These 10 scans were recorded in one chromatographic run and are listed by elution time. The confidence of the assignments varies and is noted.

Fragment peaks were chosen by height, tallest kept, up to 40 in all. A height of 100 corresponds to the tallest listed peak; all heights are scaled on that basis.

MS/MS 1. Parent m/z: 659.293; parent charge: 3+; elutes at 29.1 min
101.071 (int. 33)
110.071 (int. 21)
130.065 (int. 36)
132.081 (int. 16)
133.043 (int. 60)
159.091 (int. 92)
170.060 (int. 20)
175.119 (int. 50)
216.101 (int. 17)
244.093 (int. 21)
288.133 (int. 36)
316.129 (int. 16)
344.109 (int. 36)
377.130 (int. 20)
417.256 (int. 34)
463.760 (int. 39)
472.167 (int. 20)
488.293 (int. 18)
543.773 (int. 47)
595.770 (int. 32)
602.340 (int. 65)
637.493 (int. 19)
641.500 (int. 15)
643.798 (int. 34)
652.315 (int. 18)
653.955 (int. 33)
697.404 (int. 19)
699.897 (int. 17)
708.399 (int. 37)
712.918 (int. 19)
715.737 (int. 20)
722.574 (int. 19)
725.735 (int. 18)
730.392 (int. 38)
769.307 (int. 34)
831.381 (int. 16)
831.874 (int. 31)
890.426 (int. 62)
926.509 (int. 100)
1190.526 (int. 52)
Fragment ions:
417.256	y3 +KRN
488.293	y4 +A
602.340	y5 +N
730.392	y6 +Q
890.426	y7 +C(cam)
1190.526	y10 +GDQ
595.770	y10²⁺
652.315	y11²⁺ +I
316.129	b2 +WE
643.798	y11-NH3²⁺
769.307	b6-NH3
288.133	a2
244.093	int. DQ
101.071	Q immonium
133.043	C(cam) immonium
159.091	W immonium
First choice: WEDQNIGDQC(cam)QNAKRN
Confidence: firm, 99%
Chemical formula: C79H122N28O30S | Cleavages seen: 8 of 15 | Taxon: Homo sapiens | Observed mass: 1974.857 Da | Order not shown by the fragments: W1-E2, D3-N5, G7-Q9, K14-N16

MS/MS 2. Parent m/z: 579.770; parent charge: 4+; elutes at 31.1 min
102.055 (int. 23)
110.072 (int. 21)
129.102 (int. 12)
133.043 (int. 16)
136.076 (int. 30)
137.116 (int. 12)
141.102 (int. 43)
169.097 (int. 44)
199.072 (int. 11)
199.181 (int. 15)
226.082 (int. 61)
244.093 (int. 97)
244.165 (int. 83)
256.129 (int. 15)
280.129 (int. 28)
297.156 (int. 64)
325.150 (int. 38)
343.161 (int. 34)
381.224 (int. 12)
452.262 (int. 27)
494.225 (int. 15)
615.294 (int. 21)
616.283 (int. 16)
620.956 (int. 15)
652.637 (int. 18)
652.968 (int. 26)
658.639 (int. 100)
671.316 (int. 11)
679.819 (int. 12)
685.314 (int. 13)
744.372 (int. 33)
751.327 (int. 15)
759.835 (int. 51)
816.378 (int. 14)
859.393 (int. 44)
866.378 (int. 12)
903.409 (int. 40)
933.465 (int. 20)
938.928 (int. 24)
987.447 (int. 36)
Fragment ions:
615.294	y10²⁺
679.819	y11²⁺ +E
759.835	y12²⁺ +C(cam)
816.378	y13²⁺ +L
903.409	y15²⁺ +SS
938.928	y16²⁺ +A
987.447	y17²⁺ +P
658.639	y17³⁺
244.093	b2 +EN
343.161	b3 +V
685.314	b7
671.316	y11-NH3²⁺
751.327	y12-NH3²⁺
226.082	b2-H2O
325.150	b3-H2O
494.225	b5-NH3
102.055	a1
110.072	H immonium
133.043	C(cam) immonium
136.076	Y immonium
First choice: ENVPASSLC(cam)EKQ(deam)DYEAHPKI
Confidence: good, 90%
Chemical formula: C99H154N26O36S | Cleavages seen: 8 of 19 | Taxon: Homo sapiens | Observed mass: 2315.051 Da | Order not shown by the fragments: E1-N2, K11-I20

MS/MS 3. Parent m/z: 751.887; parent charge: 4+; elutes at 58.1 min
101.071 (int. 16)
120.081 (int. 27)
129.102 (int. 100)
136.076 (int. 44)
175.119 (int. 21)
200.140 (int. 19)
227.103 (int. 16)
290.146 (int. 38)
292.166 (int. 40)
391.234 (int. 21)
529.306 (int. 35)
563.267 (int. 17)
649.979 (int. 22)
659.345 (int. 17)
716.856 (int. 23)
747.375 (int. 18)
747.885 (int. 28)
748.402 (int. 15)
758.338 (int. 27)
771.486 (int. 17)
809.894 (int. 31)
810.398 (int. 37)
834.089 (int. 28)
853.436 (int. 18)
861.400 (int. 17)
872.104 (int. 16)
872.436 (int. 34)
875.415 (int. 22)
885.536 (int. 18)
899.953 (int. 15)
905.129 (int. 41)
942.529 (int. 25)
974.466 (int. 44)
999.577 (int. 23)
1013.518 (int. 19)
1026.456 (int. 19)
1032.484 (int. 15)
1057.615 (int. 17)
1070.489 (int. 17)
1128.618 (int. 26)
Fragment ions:
659.345	y11²⁺
716.856	y12²⁺ +D
809.894	y13²⁺ +W
875.415	y14²⁺ +M
974.466	y16²⁺ +PT
649.979	y16³⁺
834.089	y21³⁺
872.104	y22³⁺ +N
905.129	y23³⁺ +V
292.166	b2 +YK
391.234	b3 +V
1057.615	b9
529.306	b9²⁺
747.375	p-H2O⁴⁺
136.076	Y immonium
810.398	y13²⁺ M+1
872.436	y22³⁺ M+1
First choice: YKVNPIKVDPTMWDTIKN(deam)DVKDDRI
Confidence: good, 90%
Chemical formula: C134H214N34O42S | Cleavages seen: 8 of 24 | Taxon: Homo sapiens | Observed mass: 3003.519 Da | Order not shown by the fragments: Y1-K2, P5-D9, P10-T11, T15-I25

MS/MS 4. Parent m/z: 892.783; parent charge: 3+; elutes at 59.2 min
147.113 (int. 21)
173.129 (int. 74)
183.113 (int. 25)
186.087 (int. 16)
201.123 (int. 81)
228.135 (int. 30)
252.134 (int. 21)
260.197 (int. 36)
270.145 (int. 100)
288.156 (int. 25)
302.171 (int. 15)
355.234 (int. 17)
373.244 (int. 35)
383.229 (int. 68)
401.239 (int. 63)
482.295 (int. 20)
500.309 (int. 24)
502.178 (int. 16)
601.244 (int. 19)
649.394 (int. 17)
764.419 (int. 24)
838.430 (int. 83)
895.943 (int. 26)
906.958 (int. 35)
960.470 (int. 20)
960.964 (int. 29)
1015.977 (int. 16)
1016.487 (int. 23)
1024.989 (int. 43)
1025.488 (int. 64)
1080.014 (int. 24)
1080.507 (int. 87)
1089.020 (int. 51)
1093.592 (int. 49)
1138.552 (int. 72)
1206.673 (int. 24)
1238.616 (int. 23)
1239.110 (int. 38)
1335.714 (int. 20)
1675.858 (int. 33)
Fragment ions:
260.197	y2 +KL
1675.858	y14
838.430	y14²⁺
895.943	y15²⁺ +D
960.470	y16²⁺ +E
1024.989	y17²⁺ +E
1089.020	y18²⁺ +Q
1138.552	y19²⁺ +V
1238.616	y21²⁺ +SI
201.123	b2 +VT
288.156	b3 +S
401.239	b4 +I
500.309	b5 +V
1015.977	y17-H2O²⁺
1016.487	y17-NH3²⁺
1080.014	y18-H2O²⁺
183.113	b2-H2O
270.145	b3-H2O
383.229	b4-H2O
482.295	b5-H2O
1080.507	b10-H2O
173.129	a2
373.244	a4
228.135	int. VQ
302.171	int. TSI
960.964	y16²⁺ M+1
1025.488	y17²⁺ M+1
1239.110	y21²⁺ M+1
First choice: VTSIVQEEDPN(deam)EELSKDEFILKL
Confidence: good, 90%
Chemical formula: C118H190N26O44 | Cleavages seen: 9 of 22 | Taxon: Homo sapiens | Observed mass: 2675.327 Da | Order not shown by the fragments: V1-T2, P10-L21, K22-L23

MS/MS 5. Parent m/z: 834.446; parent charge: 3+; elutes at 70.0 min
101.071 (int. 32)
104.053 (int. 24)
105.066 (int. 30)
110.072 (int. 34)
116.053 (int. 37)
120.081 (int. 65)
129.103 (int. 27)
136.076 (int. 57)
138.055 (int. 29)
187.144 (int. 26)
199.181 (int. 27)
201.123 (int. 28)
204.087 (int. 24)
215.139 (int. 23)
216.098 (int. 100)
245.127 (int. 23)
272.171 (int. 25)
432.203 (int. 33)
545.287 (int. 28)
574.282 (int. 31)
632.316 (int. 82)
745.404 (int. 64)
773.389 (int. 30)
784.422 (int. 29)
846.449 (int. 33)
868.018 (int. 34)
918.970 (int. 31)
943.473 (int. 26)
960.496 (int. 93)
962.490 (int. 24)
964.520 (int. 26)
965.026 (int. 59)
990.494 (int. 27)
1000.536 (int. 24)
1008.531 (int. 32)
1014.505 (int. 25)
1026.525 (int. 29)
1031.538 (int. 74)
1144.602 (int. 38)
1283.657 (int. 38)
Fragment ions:
272.171	y2 +PR
432.203	y3 +C(cam)
545.287	y4 +L
632.316	y5 +S
745.404	y6 +L
846.449	y7 +T
960.496	y8 +N
1031.538	y9 +A
1144.602	y10 +L
201.123	b2 +LS
1000.536	b10
943.473	y8-NH3
1014.505	y9-NH3
187.144	int. TL-CO
215.139	int. TL
216.098	int. NT
245.127	int. PF
120.081	F immonium
First choice: LSQ(deam)TGLSPKSPFLLANTLSLC(cam)PR
Confidence: fair, 80%
Other possibilities: LSQTGLSPKSPFLLANTLSLC(cam)PR with an M+1 precursor [speculative, 10%]
Taxon: Homo sapiens | Observed mass: 2500.316 Da

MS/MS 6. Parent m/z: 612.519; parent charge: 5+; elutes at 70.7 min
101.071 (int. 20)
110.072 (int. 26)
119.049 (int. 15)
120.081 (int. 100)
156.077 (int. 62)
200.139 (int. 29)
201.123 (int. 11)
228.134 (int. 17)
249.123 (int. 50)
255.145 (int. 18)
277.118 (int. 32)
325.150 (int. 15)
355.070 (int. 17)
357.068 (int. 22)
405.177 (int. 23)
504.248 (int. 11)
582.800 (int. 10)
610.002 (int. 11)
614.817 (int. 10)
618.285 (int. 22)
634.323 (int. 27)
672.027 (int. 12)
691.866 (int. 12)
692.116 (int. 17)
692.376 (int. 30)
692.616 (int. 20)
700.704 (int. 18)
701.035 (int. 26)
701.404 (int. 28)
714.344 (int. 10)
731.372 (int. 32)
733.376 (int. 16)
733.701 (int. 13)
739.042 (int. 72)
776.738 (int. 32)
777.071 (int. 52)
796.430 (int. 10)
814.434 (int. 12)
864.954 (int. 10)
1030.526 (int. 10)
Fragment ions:
156.077	y1 +H
255.145	y2 +V
701.404	y6
614.817	y10²⁺
796.430	y13²⁺ +HII
864.954	y14²⁺ +H
610.002	y15³⁺ +V
700.704	y18³⁺ +SNA
739.042	y19³⁺ +D
776.738	y20³⁺ +L
814.434	y21³⁺ +L
277.118	b2 +FE
405.177	b3 +Q
504.248	b4 +V
618.285	b5 +N
731.372	b6 +L
714.344	b6-NH3
249.123	a2
200.139	int. QV-CO
228.134	int. QV
101.071	Q immonium
110.072	H immonium
120.081	F immonium
701.035	y18³⁺ M+1
777.071	y20³⁺ M+1
First choice: FEQVNLLDSNAVHHIIHDFQPHVIVH
Confidence: firm, 99%
Chemical formula: C140H208N40O38 | Cleavages seen: 14 of 25 | Taxon: Homo sapiens | Observed mass: 3057.559 Da | Order not shown by the fragments: F1-E2, S9-A11, H14-I16, H17-Q20, P21-I24

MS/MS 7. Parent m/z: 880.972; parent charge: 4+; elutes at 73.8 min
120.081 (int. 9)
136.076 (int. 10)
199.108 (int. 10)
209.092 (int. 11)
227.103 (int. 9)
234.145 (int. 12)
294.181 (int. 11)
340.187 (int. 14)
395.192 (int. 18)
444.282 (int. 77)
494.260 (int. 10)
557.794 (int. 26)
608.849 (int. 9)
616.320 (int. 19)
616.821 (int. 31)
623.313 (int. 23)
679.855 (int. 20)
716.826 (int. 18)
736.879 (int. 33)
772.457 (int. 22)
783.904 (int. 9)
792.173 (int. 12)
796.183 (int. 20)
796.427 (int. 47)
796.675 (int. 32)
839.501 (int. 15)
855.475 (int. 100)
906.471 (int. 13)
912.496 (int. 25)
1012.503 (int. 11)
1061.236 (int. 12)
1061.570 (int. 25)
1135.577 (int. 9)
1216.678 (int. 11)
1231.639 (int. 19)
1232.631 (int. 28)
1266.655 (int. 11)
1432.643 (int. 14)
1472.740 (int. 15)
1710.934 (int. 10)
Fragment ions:
855.475	y16²⁺
912.496	y17²⁺ +N
1061.236	y28³⁺
796.183	y28⁴⁺
227.103	b2 +EP
340.187	b3 +L
906.471	b15²⁺
209.092	b2-H2O
783.904	b13-H2O²⁺
199.108	a2
395.192	int. PPAE
494.260	int. PPAEV
1061.570	y28³⁺ M+1
First choice: EPLPPIQQHIWNMLNPPAEVTTKSQ(deam)IPLSKI
Confidence: tentative, 55%
Observed mass: 3519.859 Da

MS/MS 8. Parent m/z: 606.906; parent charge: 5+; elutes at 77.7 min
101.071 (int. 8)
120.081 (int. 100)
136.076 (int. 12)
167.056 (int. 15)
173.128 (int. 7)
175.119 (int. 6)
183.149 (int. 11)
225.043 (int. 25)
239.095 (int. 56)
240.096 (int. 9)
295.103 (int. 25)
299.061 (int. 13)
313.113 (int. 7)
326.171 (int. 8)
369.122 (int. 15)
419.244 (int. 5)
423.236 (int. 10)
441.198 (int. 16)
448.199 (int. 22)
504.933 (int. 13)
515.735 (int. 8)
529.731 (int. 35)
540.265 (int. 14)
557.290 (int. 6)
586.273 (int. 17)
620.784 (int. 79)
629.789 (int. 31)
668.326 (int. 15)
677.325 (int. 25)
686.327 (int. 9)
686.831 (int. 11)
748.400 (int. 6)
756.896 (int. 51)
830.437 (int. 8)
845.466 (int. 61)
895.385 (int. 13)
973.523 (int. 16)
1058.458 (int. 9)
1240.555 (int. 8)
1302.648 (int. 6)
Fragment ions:
419.244	y3 +MRL
1302.648	y11
756.896	y13²⁺ +PL
504.933	y13³⁺
830.437	y14²⁺ +F
895.385	b7
448.199	b7²⁺
1058.458	b8 +Y
529.731	b8²⁺
586.273	b9²⁺ +I
629.789	b10²⁺ +S
686.327	b11²⁺ +L
748.400	y13-NH3²⁺
1240.555	b10-H2O
620.784	b10-H2O²⁺
677.325	b11-H2O²⁺
326.171	int. PLD
441.198	int. PLDD
540.265	int. PLDDV
120.081	F immonium
136.076	Y immonium
686.831	b11²⁺ M+1
First choice: HREDIEDYISLFPLDDVQ(deam)PSKLMRL
Confidence: good, 90%
Chemical formula: C135H212N34O43S | Cleavages seen: 8 of 24 | Taxon: Homo sapiens | Observed mass: 3029.494 Da | Order not shown by the fragments: H1-D7, P13-L14, D15-L22, M23-L25

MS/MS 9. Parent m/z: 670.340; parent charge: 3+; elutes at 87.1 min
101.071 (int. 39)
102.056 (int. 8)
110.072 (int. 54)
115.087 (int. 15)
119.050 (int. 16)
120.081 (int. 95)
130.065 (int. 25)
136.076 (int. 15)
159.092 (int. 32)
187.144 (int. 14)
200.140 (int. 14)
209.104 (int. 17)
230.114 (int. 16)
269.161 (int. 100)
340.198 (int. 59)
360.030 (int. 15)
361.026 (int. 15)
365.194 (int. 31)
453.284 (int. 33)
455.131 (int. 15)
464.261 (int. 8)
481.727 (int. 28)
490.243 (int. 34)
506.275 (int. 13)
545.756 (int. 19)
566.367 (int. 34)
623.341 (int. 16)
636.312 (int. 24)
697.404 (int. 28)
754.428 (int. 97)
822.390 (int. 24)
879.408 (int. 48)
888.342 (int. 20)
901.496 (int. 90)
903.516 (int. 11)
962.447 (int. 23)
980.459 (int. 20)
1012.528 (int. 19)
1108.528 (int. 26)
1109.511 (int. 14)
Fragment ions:
269.161	y2 +HL
340.198	y3 +A
453.284	y4 +I
566.367	y5 +L
697.404	y6 +M
754.428	y7 +G
901.496	y8 +F
365.194	b3 +LNH
464.261	b4 +V
636.312	b6 +GD
822.390	b7 +W
879.408	b8 +G
980.459	b9 +T
1108.528	b10 +Q
1012.528	y9-NH3
962.447	b9-H2O
481.727	b9-H2O²⁺
545.756	b10-H2O²⁺
200.140	a2
209.104	int. AH
230.114	int. TQ
101.071	Q immonium
110.072	H immonium
120.081	F immonium
159.092	W immonium
First choice: LNHVGDWGTQFGMLIAHL
Confidence: firm, 99%
Chemical formula: C92H137N25O24S | Cleavages seen: 13 of 17 | Taxon: Homo sapiens | Observed mass: 2007.998 Da | Order not shown by the fragments: L1-H3, G5-D6, H17-L18

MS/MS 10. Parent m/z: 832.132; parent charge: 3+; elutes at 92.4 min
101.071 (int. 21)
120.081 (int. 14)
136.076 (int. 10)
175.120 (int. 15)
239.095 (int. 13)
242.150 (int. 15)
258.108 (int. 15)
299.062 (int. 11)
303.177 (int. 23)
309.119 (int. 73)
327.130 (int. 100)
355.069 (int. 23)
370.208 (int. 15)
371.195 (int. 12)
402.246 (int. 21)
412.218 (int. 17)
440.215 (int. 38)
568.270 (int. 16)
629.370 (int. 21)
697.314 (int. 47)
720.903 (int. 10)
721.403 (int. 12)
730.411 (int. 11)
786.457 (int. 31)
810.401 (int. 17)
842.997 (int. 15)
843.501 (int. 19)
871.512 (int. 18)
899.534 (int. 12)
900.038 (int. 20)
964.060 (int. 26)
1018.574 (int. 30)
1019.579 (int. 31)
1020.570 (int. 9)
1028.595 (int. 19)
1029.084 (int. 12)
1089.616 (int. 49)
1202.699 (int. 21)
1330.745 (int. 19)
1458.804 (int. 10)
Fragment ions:
629.370	y5
871.512	y7 +KN
1018.574	y8 +F
1089.616	y9 +A
1202.699	y10 +I
1330.745	y11 +Q
1458.804	y12 +Q
786.457	y13²⁺ +L
842.997	y14²⁺ +I
899.534	y15²⁺ +L
964.060	y16²⁺ +E
327.130	b3 +(pyro)-QSQ
440.215	b4 +L
568.270	b5 +Q
697.314	b6 +E
810.401	b7 +L
721.403	y12-NH3²⁺
1019.579	y17-NH3²⁺
309.119	b3-H2O
412.218	a4
242.150	int. QL
258.108	int. QE
370.208	int. QLQ
371.195	int. LQE
101.071	Q immonium
120.081	F immonium
843.501	y14²⁺ M+1
900.038	y15²⁺ M+1
First choice: (pyro)-QSQLQELILQQIAFKNLVQRN
Confidence: firm, 99%
Chemical formula: C111H184N32O33 | Cleavages seen: 13 of 20 | Taxon: Homo sapiens | Observed mass: 2493.374 Da | Order not shown by the fragments: Q1-Q3, K15-N16, L17-N21

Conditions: The specimen is from Homo sapiens. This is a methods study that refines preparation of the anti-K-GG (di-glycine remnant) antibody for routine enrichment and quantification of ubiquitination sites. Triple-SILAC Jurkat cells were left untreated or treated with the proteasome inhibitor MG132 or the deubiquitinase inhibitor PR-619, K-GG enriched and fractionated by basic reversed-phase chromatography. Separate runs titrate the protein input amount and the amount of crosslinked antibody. Sample details: strain: Jurkat; extract: K-GG peptide immunoprecipitation; method: SILAC triple labelling (light/medium/heavy), basic reversed-phase fractionation; fraction: basic reversed-phase fraction 1. Method used for fragmentation: HCD.